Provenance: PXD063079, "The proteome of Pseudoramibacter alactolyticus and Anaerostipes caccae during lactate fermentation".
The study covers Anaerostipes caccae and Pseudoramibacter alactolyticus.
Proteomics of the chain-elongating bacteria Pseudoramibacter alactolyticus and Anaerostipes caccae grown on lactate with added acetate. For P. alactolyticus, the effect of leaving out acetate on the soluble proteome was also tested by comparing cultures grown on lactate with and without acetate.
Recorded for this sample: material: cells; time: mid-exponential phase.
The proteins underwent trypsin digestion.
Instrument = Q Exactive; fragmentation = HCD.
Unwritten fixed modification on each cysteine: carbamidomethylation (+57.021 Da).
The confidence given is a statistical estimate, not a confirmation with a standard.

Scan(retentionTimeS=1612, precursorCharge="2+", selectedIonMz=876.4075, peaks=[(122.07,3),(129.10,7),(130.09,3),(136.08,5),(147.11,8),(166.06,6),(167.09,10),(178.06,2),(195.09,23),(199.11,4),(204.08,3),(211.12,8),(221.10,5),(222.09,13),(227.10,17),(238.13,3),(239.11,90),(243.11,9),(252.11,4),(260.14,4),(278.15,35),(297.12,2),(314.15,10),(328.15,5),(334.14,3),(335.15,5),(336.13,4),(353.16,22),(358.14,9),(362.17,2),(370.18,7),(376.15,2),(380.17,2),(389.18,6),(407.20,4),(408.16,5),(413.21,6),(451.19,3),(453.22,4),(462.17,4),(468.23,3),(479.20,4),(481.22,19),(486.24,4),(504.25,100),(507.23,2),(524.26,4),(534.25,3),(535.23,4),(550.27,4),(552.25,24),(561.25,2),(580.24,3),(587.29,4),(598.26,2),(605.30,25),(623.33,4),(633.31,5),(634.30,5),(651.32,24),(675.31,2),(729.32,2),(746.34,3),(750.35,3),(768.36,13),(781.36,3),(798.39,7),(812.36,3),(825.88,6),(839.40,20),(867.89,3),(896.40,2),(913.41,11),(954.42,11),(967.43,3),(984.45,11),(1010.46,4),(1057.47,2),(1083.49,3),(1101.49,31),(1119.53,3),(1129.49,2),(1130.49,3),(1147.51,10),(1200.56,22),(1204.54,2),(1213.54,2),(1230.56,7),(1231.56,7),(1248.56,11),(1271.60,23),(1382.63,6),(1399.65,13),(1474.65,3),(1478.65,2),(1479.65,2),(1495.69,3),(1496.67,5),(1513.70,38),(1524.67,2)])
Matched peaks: y1-H2O = 129.10; y1-NH3 = 130.09; imm. Y = 136.08; y1 = 147.11; internal TP = 199.11; a2 = 211.12; b2-H2O = 221.10; internal PE = 227.10; b2 = 239.11; internal NQ = 243.11; internal HN = 252.11; y2-H2O = 260.14; y2 = 278.15; internal NQA = 314.15; internal TPE = 328.15; internal FDA = 334.14; b3-H2O = 335.15; b3-NH3 = 336.13; b3 = 353.16; internal PEM = 358.14; internal HNQ = 380.17; y3-H2O = 389.18; y3 = 407.20; internal NQAV = 413.21; a4 = 453.22; b4 = 481.22; y4-H2O = 486.24; y4 = 504.25; a5 = 524.26; b5-H2O = 534.25; b5-NH3 = 535.23; b5 = 552.25; y5-H2O = 587.29; y5 = 605.30; a6 = 623.33; b6-H2O = 633.31; b6-NH3 = 634.30; b6 = 651.32; b13-NH3 2+ = 729.32; y6-H2O = 750.35; y6 = 768.36; b7-NH3 = 781.36; b7 = 798.39; y14 2+ = 825.88; y7 = 839.40; parent-NH3 2+ = 867.89; b8-NH3 = 896.40; b8 = 913.41; y8 = 954.42; b9-NH3 = 967.43; b9 = 984.45; y9-H2O = 1083.49; y9 = 1101.49; b10-NH3 = 1130.49; b10 = 1147.51; y10 = 1200.56; b11-H2O = 1230.56; b11-H2O isotope = 1231.56; b11 = 1248.56; y11 = 1271.60; y12-NH3 = 1382.63; y12 = 1399.65; b13 = 1474.65; y13-H2O = 1495.69; y13-NH3 = 1496.67; y13 = 1513.70
Candidates:
1. THNQAVFDAYTPEMK - confident, 99%
Theoretical neutral mass: 1750.7985 Da
Precursor error: +1.1 ppm
Backbone bonds with an ion: 14 of 14
From protein: Formate acetyltransferase (pflB, E6MHQ6)